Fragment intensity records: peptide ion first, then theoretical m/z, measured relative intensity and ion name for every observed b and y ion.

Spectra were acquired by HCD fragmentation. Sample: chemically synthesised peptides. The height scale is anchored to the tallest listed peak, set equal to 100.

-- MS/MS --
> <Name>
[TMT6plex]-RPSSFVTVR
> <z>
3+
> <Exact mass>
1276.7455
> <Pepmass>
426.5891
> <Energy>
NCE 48
| m/z | Intensität | Zuordnung |
| ---: | ---: | ---: |
| 175.119 | 100 | y1 |
| 193.639 | 7 | b1^2+ |
| 242.166 | 14 | b2^2+ |
| 274.187 | 13 | y2 |
| 285.682 | 3 | b3^2+ |
| 329.198 | 24 | b4^2+ |
| 375.235 | 35 | y3 |
| 386.271 | 10 | b1 |
| 402.732 | 27 | b5^2+ |
| 452.266 | 6 | b6^2+ |
| 474.303 | 22 | y4 |
| 502.790 | 1 | b7^2+ |
| 552.324 | 1 | b8^2+ |
| 570.356 | 2 | b3 |
| 621.372 | 8 | y5 |
| 657.388 | 6 | b4 |
| 708.404 | 5 | y6 |
| 795.436 | 6 | y7 |
| 804.457 | 7 | b5 |
| 892.489 | 7 | y8 |
| 903.525 | 1 | b6 |

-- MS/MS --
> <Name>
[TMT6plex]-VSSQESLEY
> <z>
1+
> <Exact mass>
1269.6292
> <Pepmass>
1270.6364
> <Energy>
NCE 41
| m/z | Intensität | Zuordnung |
| ---: | ---: | ---: |
| 329.239 | 100 | b1 |
| 416.271 | 72 | b2 |
| 503.303 | 48 | b3 |
| 631.361 | 58 | b4 |
| 760.404 | 68 | b5 |
| 847.436 | 28 | b6 |

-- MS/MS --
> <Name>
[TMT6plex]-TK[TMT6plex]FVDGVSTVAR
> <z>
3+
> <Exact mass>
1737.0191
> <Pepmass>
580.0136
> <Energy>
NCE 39
| m/z | Intensität | Zuordnung |
| ---: | ---: | ---: |
| 175.119 | 72 | y1 |
| 246.156 | 7 | y2 |
| 331.218 | 8 | b1 |
| 344.742 | 19 | b2^2+ |
| 418.276 | 28 | b3^2+ |
| 446.272 | 4 | y4 |
| 467.810 | 18 | b4^2+ |
| 525.323 | 88 | b5^2+ |
| 533.304 | 14 | y5 |
| 553.834 | 34 | b6^2+ |
| 603.368 | 21 | b7^2+ |
| 632.373 | 4 | y6 |
| 646.884 | 22 | b8^2+ |
| 689.394 | 100 | y7 |
| 697.408 | 20 | b9^2+ |
| 704.411 | 7 | y11^2+ |
| 746.942 | 6 | b10^2+ |
| 782.461 | 20 | b11^2+ |
| 804.421 | 23 | y8 |
| 903.489 | 11 | y9 |
| 1049.640 | 2 | b5 |
| 1050.558 | 5 | y10 |

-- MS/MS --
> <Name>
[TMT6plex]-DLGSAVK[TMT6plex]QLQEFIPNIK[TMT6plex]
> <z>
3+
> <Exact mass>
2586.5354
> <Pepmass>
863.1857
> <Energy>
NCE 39
| m/z | Intensität | Zuordnung |
| ---: | ---: | ---: |
| 345.197 | 45 | b1 |
| 350.731 | 3 | y4^2+ |
| 376.276 | 47 | y1 |
| 458.281 | 11 | b2 |
| 489.360 | 21 | y2 |
| 515.303 | 9 | b3 |
| 545.329 | 4 | y7^2+ |
| 565.353 | 21 | b7^2+ |
| 602.335 | 14 | b4 |
| 603.403 | 10 | y3 |
| 629.382 | 34 | b8^2+ |
| 673.372 | 21 | b5 |
| 685.924 | 18 | b9^2+ |
| 700.456 | 100 | y4 |
| 749.953 | 24 | b10^2+ |
| 772.440 | 15 | b6 |
| 813.540 | 7 | y5 |
| 814.475 | 40 | b11^2+ |
| 888.009 | 17 | b12^2+ |
| 908.558 | 1 | y11^2+ |
| 944.551 | 7 | b13^2+ |
| 960.608 | 3 | y6 |
| 1065.638 | 1 | y15^2+ |
| 1089.651 | 3 | y7 |
| 1122.180 | 1 | y16^2+ |
| 1129.698 | 3 | b7 |
| 1217.709 | 3 | y8 |
| 1257.757 | 3 | b8 |
| 1370.841 | 1 | b9 |
| 1627.942 | 2 | b11 |
| 1775.010 | 1 | b12 |

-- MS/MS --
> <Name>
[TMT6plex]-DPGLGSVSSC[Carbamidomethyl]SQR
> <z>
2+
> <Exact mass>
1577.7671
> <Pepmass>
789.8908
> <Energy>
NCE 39
| m/z | Intensität | Zuordnung |
| ---: | ---: | ---: |
| 175.119 | 19 | y1 |
| 303.178 | 3 | y2 |
| 345.197 | 100 | b1 |
| 390.210 | 3 | y3 |
| 442.250 | 2 | b2 |
| 499.271 | 9 | b3 |
| 550.240 | 3 | y4 |
| 612.355 | 8 | b4 |
| 617.796 | 3 | y12^2+ |
| 637.272 | 4 | y5 |
| 669.377 | 7 | b5 |
| 724.304 | 7 | y6 |
| 756.409 | 11 | b6 |
| 823.373 | 4 | y7 |
| 855.477 | 6 | b7 |
| 910.405 | 5 | y8 |
| 942.509 | 3 | b8 |
| 967.426 | 13 | y9 |
| 1029.541 | 1 | b9 |
| 1080.510 | 3 | y10 |
| 1137.532 | 4 | y11 |
| 1234.584 | 59 | y12 |

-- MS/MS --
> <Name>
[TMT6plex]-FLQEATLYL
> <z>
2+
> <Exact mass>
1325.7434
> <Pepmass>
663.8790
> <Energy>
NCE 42
| m/z | Intensität | Zuordnung |
| ---: | ---: | ---: |
| 132.102 | 6 | y1 |
| 295.165 | 28 | y2 |
| 377.239 | 47 | b1 |
| 490.323 | 73 | b2 |
| 618.381 | 80 | b3 |
| 747.424 | 100 | b4 |
| 818.461 | 66 | b5 |
| 919.509 | 47 | b6 |
| 1032.593 | 4 | b7 |

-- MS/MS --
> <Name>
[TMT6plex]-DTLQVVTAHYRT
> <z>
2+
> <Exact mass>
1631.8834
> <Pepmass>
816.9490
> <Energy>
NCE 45
| m/z | Intensität | Zuordnung |
| ---: | ---: | ---: |
| 276.167 | 8 | y2 |
| 345.197 | 66 | b1 |
| 439.230 | 10 | y3 |
| 446.245 | 42 | b2 |
| 559.329 | 39 | b3 |
| 647.326 | 13 | y5 |
| 687.387 | 100 | b4 |
| 748.374 | 6 | y6 |
| 786.456 | 46 | b5 |
| 847.442 | 6 | y7 |
| 885.524 | 16 | b6 |
| 986.572 | 7 | b7 |
| 1057.609 | 4 | b8 |
| 1187.653 | 8 | y10 |
| 1288.701 | 5 | y11 |